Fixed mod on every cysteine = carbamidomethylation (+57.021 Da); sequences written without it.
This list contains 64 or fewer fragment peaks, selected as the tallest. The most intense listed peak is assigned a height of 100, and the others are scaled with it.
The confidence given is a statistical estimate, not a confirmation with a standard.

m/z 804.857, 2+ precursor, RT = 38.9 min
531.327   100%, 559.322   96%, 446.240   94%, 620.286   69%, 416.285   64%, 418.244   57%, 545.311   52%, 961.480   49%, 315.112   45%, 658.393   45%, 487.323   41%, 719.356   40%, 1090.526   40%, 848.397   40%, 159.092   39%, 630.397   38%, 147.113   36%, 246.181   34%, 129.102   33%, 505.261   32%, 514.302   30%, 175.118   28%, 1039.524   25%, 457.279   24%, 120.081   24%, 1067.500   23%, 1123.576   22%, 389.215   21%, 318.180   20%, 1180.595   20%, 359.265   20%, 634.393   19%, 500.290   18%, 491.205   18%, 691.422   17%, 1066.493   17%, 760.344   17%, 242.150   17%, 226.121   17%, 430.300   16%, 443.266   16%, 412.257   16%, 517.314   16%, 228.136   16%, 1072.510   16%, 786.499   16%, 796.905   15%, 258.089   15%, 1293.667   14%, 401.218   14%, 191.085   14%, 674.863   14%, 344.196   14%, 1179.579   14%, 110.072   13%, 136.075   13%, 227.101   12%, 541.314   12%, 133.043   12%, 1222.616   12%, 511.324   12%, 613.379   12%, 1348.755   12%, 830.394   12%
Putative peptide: MSGGWELEVN[Deamidated]GTEAK
Posterior probability: 0.98
Also possible: none in contention
Chemical formula: C68H105N17O26S | Calculated monoisotopic mass: 1607.7137 Da | Explained intensity: 27% | Bonds covered: 7 of 14 | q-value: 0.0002 | From protein: Complement component 1 Q subcomponent-binding protein, mitochondrial (C1QBP, Q3T0B6) | Protein positions: 102-116 | Organism: Bos taurus | Stretches of unproven order: M1-W5, G11-A14
Peak labels: 620.29 = y6; 961.48 = y9; 315.11 = b4-H2O; 719.36 = y7; 1090.53 = y10; 848.40 = y8; 159.09 = immonium W; 147.11 = y1; 129.10 = y1-H2O; 505.26 = y5; 1072.51 = y10-H2O; 258.09 = b3-H2O; 191.09 = a2; 830.39 = y8-H2O

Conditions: Sample origin: Bos taurus. Sample details: strain: Holstein; material: rumen epithelium. Digestion of the proteins employed trypsin. Mass spectrometer: Q Exactive HF. Fragmentation method: HCD.